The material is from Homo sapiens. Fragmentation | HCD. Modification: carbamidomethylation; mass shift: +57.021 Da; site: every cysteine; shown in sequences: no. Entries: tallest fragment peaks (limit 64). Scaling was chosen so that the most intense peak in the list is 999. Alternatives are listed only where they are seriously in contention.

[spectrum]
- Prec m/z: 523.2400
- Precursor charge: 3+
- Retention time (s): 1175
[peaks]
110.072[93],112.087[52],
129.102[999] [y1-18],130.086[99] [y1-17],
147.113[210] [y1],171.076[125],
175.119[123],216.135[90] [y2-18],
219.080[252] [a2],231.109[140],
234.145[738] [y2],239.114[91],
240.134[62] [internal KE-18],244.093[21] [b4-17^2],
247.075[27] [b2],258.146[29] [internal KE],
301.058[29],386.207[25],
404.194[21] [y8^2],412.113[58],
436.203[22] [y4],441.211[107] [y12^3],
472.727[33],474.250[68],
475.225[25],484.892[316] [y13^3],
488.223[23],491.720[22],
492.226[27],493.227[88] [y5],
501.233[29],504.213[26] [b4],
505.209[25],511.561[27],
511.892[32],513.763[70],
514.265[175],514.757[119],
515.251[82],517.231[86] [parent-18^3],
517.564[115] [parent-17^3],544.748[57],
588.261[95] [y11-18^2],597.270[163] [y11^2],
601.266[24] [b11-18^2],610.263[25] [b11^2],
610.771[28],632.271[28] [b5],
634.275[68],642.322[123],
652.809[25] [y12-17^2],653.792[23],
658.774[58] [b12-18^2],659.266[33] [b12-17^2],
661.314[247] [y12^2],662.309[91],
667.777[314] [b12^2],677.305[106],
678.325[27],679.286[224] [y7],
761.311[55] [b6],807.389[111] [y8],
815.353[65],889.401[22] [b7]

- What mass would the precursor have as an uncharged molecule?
  The expression (m/z − 1.00728) × 3 evaluates to 1566.698 Da.

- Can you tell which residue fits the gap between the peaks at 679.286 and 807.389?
  The gap amounts to 128.103; the matching residue is lysine (K) at residue mass 128.095.

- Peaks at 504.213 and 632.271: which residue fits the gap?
  They sit 128.058 apart, and that matches glutamine (Q) (residue mass 128.059).

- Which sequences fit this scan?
  * DMKEQEKGEGSDSK [0.90]